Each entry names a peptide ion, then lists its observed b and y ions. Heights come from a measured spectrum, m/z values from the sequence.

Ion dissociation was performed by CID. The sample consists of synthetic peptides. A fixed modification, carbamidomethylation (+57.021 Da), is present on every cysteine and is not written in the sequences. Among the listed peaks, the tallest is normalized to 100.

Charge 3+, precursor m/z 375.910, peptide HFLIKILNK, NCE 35
- <131.081, 1> (y2^2+)
- <147.113, 15> (y1)
- <187.624, 1> (y3^2+)
- <199.613, 8> (b3^2+)
- <244.166, 40> (y4^2+)
- <261.156, 31> (y2)
- <285.135, 33> (b2)
- <308.213, 19> (y5^2+)
- <320.202, 2> (b5^2+)
- <364.755, 37> (y6^2+)
- <374.240, 1> (y3)
- <376.745, 1> (b6^2+)
- <398.219, 45> (b3)
- <421.297, 11> (y7^2+)
- <487.324, 100> (y4)
- <494.831, 29> (y8^2+)
- <511.303, 81> (b4)
- <615.419, 21> (y5)
- <639.398, 24> (b5)
- <728.503, 4> (y6)
- <752.482, 2> (b6)
- <841.587, 1> (y7)
- <865.566, 1> (b7)

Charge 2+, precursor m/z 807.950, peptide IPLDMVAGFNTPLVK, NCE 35
- <246.181, 2> (y2)
- <324.228, 2> (b3)
- <359.265, 1> (y3)
- <438.253, 1> (y8^2+)
- <439.255, 13> (b4)
- <456.318, 27> (y4)
- <523.306, 1> (y10^2+)
- <557.366, 14> (y5)
- <570.296, 10> (b5)
- <588.826, 1> (y11^2+)
- <646.339, 1> (y12^2+)
- <669.364, 27> (b6)
- <671.409, 20> (y6)
- <702.881, 1> (y13^2+)
- <740.401, 23> (b7)
- <751.408, 43> (y14^2+)
- <797.423, 4> (b8)
- <818.477, 14> (y7)
- <875.499, 87> (y8)
- <944.491, 10> (b9)
- <946.536, 100> (y9)
- <1045.604, 38> (y10)
- <1058.534, 7> (b10)
- <1159.582, 15> (b11)
- <1176.645, 21> (y11)
- <1256.634, 2> (b12)
- <1291.672, 20> (y12)
- <1369.718, 5> (b13)
- <1404.755, 11> (y13)
- <1468.787, 12> (b14)
- <1501.808, 2> (y14)

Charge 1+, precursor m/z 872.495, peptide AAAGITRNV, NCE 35
- <271.140, 5> (b4)
- <384.224, 16> (b5)
- <388.230, 6> (y3)
- <485.272, 12> (b6)
- <489.278, 9> (y4)
- <602.362, 4> (y5)
- <641.373, 100> (b7)
- <659.383, 38> (y6)
- <730.421, 14> (y7)
- <755.416, 64> (b8)
- <801.458, 6> (y8)

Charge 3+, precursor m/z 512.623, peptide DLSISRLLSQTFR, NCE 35
- <175.119, 3> (y1)
- <212.121, 1> (y3^2+)
- <229.118, 14> (b2)
- <276.150, 2> (y4^2+)
- <316.150, 11> (b3)
- <319.666, 5> (y5^2+)
- <322.187, 5> (y2)
- <336.687, 2> (b6^2+)
- <376.208, 4> (y6^2+)
- <393.229, 5> (b7^2+)
- <423.235, 7> (y3)
- <429.234, 5> (b4)
- <432.751, 4> (y7^2+)
- <449.771, 16> (b8^2+)
- <493.287, 11> (b9^2+)
- <516.266, 1> (b5)
- <551.294, 5> (y4)
- <554.317, 27> (y9^2+)
- <557.317, 1> (b10^2+)
- <607.841, 3> (b11^2+)
- <610.859, 23> (y10^2+)
- <638.326, 22> (y5)
- <654.375, 100> (y11^2+)
- <672.367, 2> (b6)
- <681.375, 2> (b12^2+)
- <710.917, 2> (y12^2+)
- <751.410, 4> (y6)
- <785.452, 5> (b7)
- <864.494, 1> (y7)
- <898.536, 2> (b8)
- <985.568, 1> (b9)
- <1107.627, 1> (y9)
- <1113.626, 1> (b10)

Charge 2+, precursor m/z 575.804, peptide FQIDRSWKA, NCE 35
- <218.150, 10> (y2)
- <246.134, 1> (y4^2+)
- <276.134, 75> (b2)
- <324.185, 1> (y5^2+)
- <374.193, 1> (b6^2+)
- <389.218, 8> (b3)
- <404.229, 3> (y3)
- <438.240, 7> (y7^2+)
- <467.233, 4> (b7^2+)
- <491.261, 4> (y4)
- <502.270, 13> (y8^2+)
- <504.245, 20> (b4)
- <531.280, 50> (b8^2+)
- <647.362, 34> (y5)
- <660.346, 9> (b5)
- <747.378, 11> (b6)
- <762.389, 28> (y6)
- <875.473, 72> (y7)
- <933.458, 100> (b7)
- <1003.532, 1> (y8)
- <1061.553, 1> (b8)

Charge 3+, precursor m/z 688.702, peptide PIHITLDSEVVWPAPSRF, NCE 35
- <205.113, 1> (y3^2+)
- <211.144, 1> (b2)
- <231.147, 1> (b4^2+)
- <253.640, 1> (y4^2+)
- <289.158, 1> (y5^2+)
- <322.187, 1> (y2)
- <337.685, 16> (y6^2+)
- <338.213, 16> (b6^2+)
- <348.203, 1> (b3)
- <395.727, 1> (b7^2+)
- <409.219, 1> (y3)
- <430.724, 25> (y7^2+)
- <439.243, 1> (b8^2+)
- <461.287, 1> (b4)
- <480.259, 2> (y8^2+)
- <503.764, 3> (b9^2+)
- <506.272, 14> (y4)
- <529.793, 1> (y9^2+)
- <553.298, 22> (b10^2+)
- <562.335, 1> (b5)
- <577.309, 9> (y5)
- <594.314, 5> (y10^2+)
- <602.832, 36> (b11^2+)
- <637.830, 5> (y11^2+)
- <674.362, 100> (y6)
- <675.419, 45> (b6)
- <695.872, 1> (b12^2+)
- <744.398, 8> (b13^2+)
- <779.917, 11> (b14^2+)
- <790.446, 4> (b7)
- <802.409, 1> (y14^2+)
- <828.443, 1> (b15^2+)
- <858.951, 1> (y15^2+)
- <860.441, 22> (y7)
- <871.959, 1> (b16^2+)
- <877.478, 1> (b8)
- <927.481, 1> (y16^2+)
- <950.010, 1> (b17^2+)
- <959.510, 4> (y8)
- <984.023, 1> (y17^2+)
- <1006.520, 3> (b9)
- <1058.578, 1> (y9)
- <1105.589, 9> (b10)
- <1187.621, 1> (y10)
- <1204.657, 19> (b11)
- <1274.653, 1> (y11)
- <1390.737, 5> (b12)

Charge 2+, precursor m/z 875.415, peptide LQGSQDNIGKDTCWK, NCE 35
- <242.150, 1> (b2)
- <299.171, 2> (b3)
- <333.192, 11> (y2)
- <386.203, 2> (b4)
- <447.711, 1> (y7^2+)
- <493.223, 8> (y3)
- <514.262, 3> (b5)
- <521.270, 1> (b10^2+)
- <561.274, 3> (y9^2+)
- <594.270, 51> (y4)
- <618.788, 2> (y10^2+)
- <629.289, 13> (b6)
- <629.307, 13> (b12^2+)
- <682.817, 5> (y11^2+)
- <709.297, 37> (y5)
- <709.322, 37> (b13^2+)
- <726.333, 22> (y12^2+)
- <743.332, 5> (b7)
- <754.844, 100> (y13^2+)
- <802.362, 5> (b14^2+)
- <818.873, 9> (y14^2+)
- <837.392, 10> (y6)
- <856.416, 17> (b8)
- <894.414, 61> (y7)
- <913.437, 2> (b9)
- <1007.498, 16> (y8)
- <1041.532, 8> (b10)
- <1121.541, 45> (y9)
- <1156.559, 35> (b11)
- <1236.568, 15> (y10)
- <1257.607, 6> (b12)
- <1364.626, 5> (y11)
- <1417.638, 10> (b13)
- <1451.658, 2> (y12)
- <1508.680, 18> (y13)
- <1603.717, 4> (b14)

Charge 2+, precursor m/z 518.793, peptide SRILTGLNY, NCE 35
- <182.081, 29> (y1)
- <244.140, 8> (b2)
- <286.182, 1> (b5^2+)
- <296.124, 58> (y2)
- <357.224, 11> (b3)
- <371.235, 10> (b7^2+)
- <409.208, 4> (y3)
- <428.256, 53> (b8^2+)
- <466.230, 23> (y4)
- <470.309, 50> (b4)
- <475.277, 1> (y8^2+)
- <567.277, 39> (y5)
- <571.356, 32> (b5)
- <628.378, 6> (b6)
- <680.361, 5> (y6)
- <741.462, 100> (b7)
- <793.445, 15> (y7)
- <855.505, 74> (b8)
- <949.547, 1> (y8)

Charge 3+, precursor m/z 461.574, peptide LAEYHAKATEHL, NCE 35
- <132.102, 1> (y1)
- <185.128, 8> (b2)
- <250.129, 1> (y4^2+)
- <269.161, 1> (y2)
- <307.650, 1> (b5^2+)
- <314.171, 1> (b3)
- <343.169, 1> (b6^2+)
- <349.695, 1> (y6^2+)
- <385.214, 2> (y7^2+)
- <398.203, 1> (y3)
- <407.216, 1> (b7^2+)
- <442.735, 1> (b8^2+)
- <453.743, 3> (y8^2+)
- <477.234, 1> (b4)
- <493.259, 1> (b9^2+)
- <499.251, 1> (y4)
- <535.275, 12> (y9^2+)
- <570.288, 5> (y5)
- <599.796, 100> (y10^2+)
- <614.293, 1> (b5)
- <626.309, 7> (b11^2+)
- <635.315, 71> (y11^2+)
- <685.330, 1> (b6)
- <698.383, 1> (y6)
- <769.420, 1> (y7)
- <813.425, 1> (b7)
- <884.462, 1> (b8)
- <906.479, 1> (y8)
- <985.510, 1> (b9)

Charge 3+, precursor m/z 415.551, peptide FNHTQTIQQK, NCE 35
- <147.113, 2> (y1)
- <200.092, 1> (b3^2+)
- <258.661, 5> (y4^2+)
- <262.119, 3> (b2)
- <275.171, 4> (y2)
- <309.184, 4> (y5^2+)
- <314.646, 8> (b5^2+)
- <365.169, 6> (b6^2+)
- <373.214, 3> (y6^2+)
- <399.178, 26> (b3)
- <403.230, 100> (y3)
- <421.711, 1> (b7^2+)
- <423.738, 1> (y7^2+)
- <485.741, 6> (b8^2+)
- <492.267, 5> (y8^2+)
- <500.225, 3> (b4)
- <516.314, 11> (y4)
- <549.289, 19> (y9^2+)
- <549.770, 19> (b9^2+)
- <617.362, 19> (y5)
- <628.284, 4> (b5)
- <729.331, 7> (b6)
- <745.420, 1> (y6)
- <842.416, 1> (b7)
- <846.468, 1> (y7)

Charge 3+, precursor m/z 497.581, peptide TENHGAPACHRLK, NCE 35
- <147.113, 1> (y1)
- <231.098, 18> (b2)
- <277.182, 5> (y4^2+)
- <345.140, 5> (b3)
- <354.159, 3> (b7^2+)
- <389.678, 5> (b8^2+)
- <416.298, 9> (y3)
- <441.242, 43> (y7^2+)
- <469.693, 12> (b9^2+)
- <476.761, 30> (y8^2+)
- <482.199, 23> (b4)
- <505.272, 37> (y9^2+)
- <538.222, 4> (b10^2+)
- <539.221, 5> (b5)
- <553.357, 23> (y4)
- <573.801, 51> (y10^2+)
- <610.258, 16> (b6)
- <616.273, 13> (b11^2+)
- <630.823, 100> (y11^2+)
- <672.815, 28> (b12^2+)
- <695.344, 11> (y12^2+)
- <707.311, 4> (b7)
- <713.388, 8> (y5)
- <778.348, 6> (b8)
- <784.425, 1> (y6)
- <881.477, 11> (y7)
- <938.378, 4> (b9)
- <952.515, 1> (y8)
- <1009.536, 3> (y9)
- <1075.437, 1> (b10)

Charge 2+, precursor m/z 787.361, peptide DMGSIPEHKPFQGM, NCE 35
- <247.075, 4> (b2)
- <304.096, 3> (b3)
- <335.138, 1> (y3)
- <391.128, 8> (b4)
- <422.710, 2> (y7^2+)
- <434.187, 1> (b8^2+)
- <482.207, 1> (y4)
- <487.232, 5> (y8^2+)
- <498.234, 1> (b9^2+)
- <504.212, 5> (b5)
- <535.758, 12> (y9^2+)
- <579.260, 13> (y5)
- <592.300, 3> (y10^2+)
- <601.265, 1> (b6)
- <620.295, 1> (b11^2+)
- <635.816, 3> (y11^2+)
- <664.327, 14> (y12^2+)
- <684.324, 4> (b12^2+)
- <707.354, 11> (y6)
- <712.835, 3> (b13^2+)
- <729.847, 39> (y13^2+)
- <730.308, 39> (b7)
- <844.413, 13> (y7)
- <867.367, 5> (b8)
- <973.456, 2> (y8)
- <995.461, 10> (b9)
- <1070.509, 100> (y9)
- <1092.514, 1> (b10)
- <1183.593, 3> (y10)
- <1239.583, 2> (b11)
- <1270.625, 1> (y11)
- <1327.646, 1> (y12)
- <1367.641, 1> (b12)
- <1424.663, 1> (b13)

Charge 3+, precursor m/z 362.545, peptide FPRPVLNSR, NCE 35
- <175.119, 1> (y1)
- <188.601, 1> (y3^2+)
- <201.118, 1> (b3^2+)
- <245.128, 5> (b2)
- <245.143, 5> (y4^2+)
- <249.645, 2> (b4^2+)
- <262.151, 5> (y2)
- <294.677, 1> (y5^2+)
- <299.179, 8> (b5^2+)
- <343.203, 2> (y6^2+)
- <355.721, 9> (b6^2+)
- <376.194, 29> (y3)
- <401.230, 1> (b3)
- <412.742, 5> (b7^2+)
- <421.254, 11> (y7^2+)
- <456.259, 1> (b8^2+)
- <469.780, 100> (y8^2+)
- <489.278, 9> (y4)
- <498.282, 1> (b4)
- <588.346, 1> (y5)
- <597.351, 16> (b5)
- <685.399, 1> (y6)
- <710.435, 2> (b6)
- <824.478, 1> (b7)

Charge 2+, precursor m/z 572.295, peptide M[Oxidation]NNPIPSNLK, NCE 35
- <260.197, 6> (y2)
- <262.086, 18> (b2)
- <279.666, 1> (y5^2+)
- <336.208, 1> (y6^2+)
- <374.240, 3> (y3)
- <376.129, 37> (b3)
- <441.756, 8> (y8^2+)
- <461.272, 8> (y4)
- <473.181, 32> (b4)
- <558.325, 100> (y5)
- <586.265, 24> (b5)
- <671.409, 9> (y6)
- <683.318, 2> (b6)
- <768.461, 73> (y7)
- <770.350, 3> (b7)
- <882.504, 19> (y8)
- <884.393, 2> (b8)
- <996.547, 7> (y9)
- <997.477, 10> (b9)